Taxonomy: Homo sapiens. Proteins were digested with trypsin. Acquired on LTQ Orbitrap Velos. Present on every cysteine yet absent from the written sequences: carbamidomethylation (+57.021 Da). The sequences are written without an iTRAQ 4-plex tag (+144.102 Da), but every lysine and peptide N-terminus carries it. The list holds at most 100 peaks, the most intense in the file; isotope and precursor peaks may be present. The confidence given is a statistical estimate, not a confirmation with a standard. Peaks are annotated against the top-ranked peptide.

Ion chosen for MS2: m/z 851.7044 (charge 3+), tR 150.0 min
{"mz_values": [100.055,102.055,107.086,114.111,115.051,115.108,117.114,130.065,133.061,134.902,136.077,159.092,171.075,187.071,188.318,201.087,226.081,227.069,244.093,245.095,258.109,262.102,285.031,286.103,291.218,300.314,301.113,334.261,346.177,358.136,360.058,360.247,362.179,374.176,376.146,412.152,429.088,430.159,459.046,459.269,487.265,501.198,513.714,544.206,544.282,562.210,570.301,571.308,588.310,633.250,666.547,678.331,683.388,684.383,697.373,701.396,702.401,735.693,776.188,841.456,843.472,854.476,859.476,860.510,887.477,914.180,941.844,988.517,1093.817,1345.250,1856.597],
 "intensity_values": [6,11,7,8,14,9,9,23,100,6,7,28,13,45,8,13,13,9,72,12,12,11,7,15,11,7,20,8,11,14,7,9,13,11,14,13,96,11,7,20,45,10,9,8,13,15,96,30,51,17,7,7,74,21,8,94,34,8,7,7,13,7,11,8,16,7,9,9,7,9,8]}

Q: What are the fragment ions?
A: 133.06 y1+ +N, 262.10 y2+ +E, 376.15 y4+ +GG, 562.21 y6+ +GE, 633.25 y7+ +A, 374.18 b2+ +DN, 487.27 b3+ +L, 588.31 b4+ +T, 701.40 b5+ +L, 887.48 b6+ +W, 988.52 b7+ +T, 115.05 y1-H2O+, 244.09 y2-H2O+, 301.11 y3-H2O+, 358.14 y4-H2O+, 544.21 y6-H2O+, 570.30 b4-H2O+, 683.39 b5-H2O+, 346.18 a2+, 459.27 a3+, 859.48 a6+, 187.07 int. GE, 201.09 int. EA, 258.11 int. EAG, 430.16 int. QGDE, 102.06 imm(E), 159.09 imm(W), 114.11 reporter ion, 115.11 reporter ion, 117.11 reporter ion, 245.10 y2-H2O+ isotope, 571.31 b4-H2O+ isotope, 702.40 b5+ isotope

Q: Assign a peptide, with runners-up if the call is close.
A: DNLTLWTSDTQGDEAEAGEGGEN (confidence 99%)

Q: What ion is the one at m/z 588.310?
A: mz=588.310; ion=b4+; description=the first 4 residues (DNLT), charge 1+

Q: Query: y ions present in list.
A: y1, y2, y4, y6 and y7.